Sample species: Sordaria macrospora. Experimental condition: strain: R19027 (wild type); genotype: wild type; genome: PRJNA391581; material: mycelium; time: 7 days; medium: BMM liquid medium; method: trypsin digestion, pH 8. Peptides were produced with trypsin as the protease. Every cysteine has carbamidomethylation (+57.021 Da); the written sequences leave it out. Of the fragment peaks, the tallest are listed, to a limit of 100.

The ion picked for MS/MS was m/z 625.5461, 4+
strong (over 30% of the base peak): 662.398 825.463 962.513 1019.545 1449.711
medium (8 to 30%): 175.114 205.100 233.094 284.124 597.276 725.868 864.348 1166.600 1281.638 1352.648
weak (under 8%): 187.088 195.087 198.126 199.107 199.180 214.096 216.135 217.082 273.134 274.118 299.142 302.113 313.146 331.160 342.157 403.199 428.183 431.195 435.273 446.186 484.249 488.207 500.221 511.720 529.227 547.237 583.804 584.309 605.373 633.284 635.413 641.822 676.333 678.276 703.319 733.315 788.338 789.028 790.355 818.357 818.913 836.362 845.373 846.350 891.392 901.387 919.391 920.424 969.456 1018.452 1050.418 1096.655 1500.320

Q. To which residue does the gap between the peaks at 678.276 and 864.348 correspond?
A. Taking the difference yields 186.072, in agreement with tryptophan (W), residue mass 186.079.

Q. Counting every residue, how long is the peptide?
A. It contains 21 residues.

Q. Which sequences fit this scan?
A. {"MTDSKDWWPADFGHYGGLFIR": "99%"}

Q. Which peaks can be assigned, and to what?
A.
ion	m/z
int(GH)	195.09
a2+	205.10
int(SK)	216.14
int(TD)	217.08
b2+	233.09
int(DW-CO)	274.12
int(PAD)	284.12
int(DW)	302.11
int(DSK-H2O)	313.15
int(DSK)	331.16
int(FGH)	342.16
y3+	435.27
int(DSKD)	446.19
y10++	583.80
y5+	605.37
y6+	662.40
b6+	678.28
y7+	825.46
a7+	836.36
b7-H2O+	846.35
b7+	864.35
b15++	919.39
y8+	962.51
y9+	1019.55
b8+	1050.42
y10+	1166.60
y11+	1281.64
y12+	1352.65
y13+	1449.71

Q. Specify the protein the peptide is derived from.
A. Catalase-peroxidase (katG, A0A8S8ZXI8), residues 67 to 87.